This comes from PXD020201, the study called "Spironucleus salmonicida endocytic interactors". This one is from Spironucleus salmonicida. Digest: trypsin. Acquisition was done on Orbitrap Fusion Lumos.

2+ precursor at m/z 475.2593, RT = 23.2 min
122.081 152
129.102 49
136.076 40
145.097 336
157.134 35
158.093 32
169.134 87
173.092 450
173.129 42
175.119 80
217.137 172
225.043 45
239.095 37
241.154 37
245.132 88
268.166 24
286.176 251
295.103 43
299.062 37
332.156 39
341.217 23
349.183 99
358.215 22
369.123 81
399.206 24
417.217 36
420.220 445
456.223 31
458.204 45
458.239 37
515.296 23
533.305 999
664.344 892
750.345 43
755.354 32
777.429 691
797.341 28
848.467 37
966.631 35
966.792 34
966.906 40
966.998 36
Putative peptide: TALMLASSR [99%]
Modifications: none | Calculated mass: 948.5063 Da | Error: -2.3 ppm | Matched intensity: 82% | Backbone bonds with an ion: 7 of 8 | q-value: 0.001 | Protein match: Ankyrin repeat-containing protein (SS50377_26892, V6M2D8) | Residues whose order the peaks leave open: none
Explained peaks:
ion	m/z
a2	145.097
y1-NH3	158.093
b2	173.092
y1	175.119
int. LM-CO	217.137
int. LM	245.132
b3-H2O	268.166
b3	286.176
y3-NH3	332.156
y3	349.183
int. LML	358.215
b4-H2O	399.206
b4	417.217
y4	420.220
y5-H2O	515.296
y5	533.305
y6	664.344
y7	777.429
y8	848.467